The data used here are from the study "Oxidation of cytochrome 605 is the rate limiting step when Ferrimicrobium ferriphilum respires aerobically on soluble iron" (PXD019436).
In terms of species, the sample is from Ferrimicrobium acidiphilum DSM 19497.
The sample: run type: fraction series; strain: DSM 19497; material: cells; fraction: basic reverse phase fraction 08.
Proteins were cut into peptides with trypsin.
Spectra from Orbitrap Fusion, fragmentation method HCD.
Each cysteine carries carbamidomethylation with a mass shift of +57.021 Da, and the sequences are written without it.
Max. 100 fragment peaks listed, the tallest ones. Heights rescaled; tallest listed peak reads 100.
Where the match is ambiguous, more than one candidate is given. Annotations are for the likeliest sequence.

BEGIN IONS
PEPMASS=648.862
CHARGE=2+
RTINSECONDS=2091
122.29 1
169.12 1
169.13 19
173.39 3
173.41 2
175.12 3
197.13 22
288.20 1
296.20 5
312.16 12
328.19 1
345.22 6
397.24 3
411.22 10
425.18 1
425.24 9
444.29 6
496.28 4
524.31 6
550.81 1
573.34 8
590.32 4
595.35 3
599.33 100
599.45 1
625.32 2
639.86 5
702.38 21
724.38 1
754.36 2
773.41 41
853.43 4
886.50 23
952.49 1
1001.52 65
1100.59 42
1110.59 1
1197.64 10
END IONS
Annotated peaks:
  175.12 y1
  288.20 y2
  345.22 y3
  444.29 y4
  573.34 y5
  702.38 y6
  773.41 y7
  886.50 y8
  1001.52 y9
  1100.59 y10
  1197.64 y11
  599.33 y11++
  197.13 b2
  296.20 b3
  411.22 b4
  524.31 b5
  595.35 b6
  724.38 b7
  853.43 b8
  952.49 b9
  590.32 y11-H2O++
  169.13 a2
  639.86 p-H2O++
  312.16 int(PVD)
  425.24 int(PVDL)
  625.32 int(PVDLAE)
Matches:
  VPVDLAEEVGLR (99%)
Mods: none; Molecular formula: C57H97N15O19; Calculated mass: 1295.7085 Da; Explained intensity: 95%; Cleavages seen: 11 of 11; Source protein: RNA polymerase-binding transcription factor CarD (carD, A0A0D8FXJ4); Protein positions: 48-59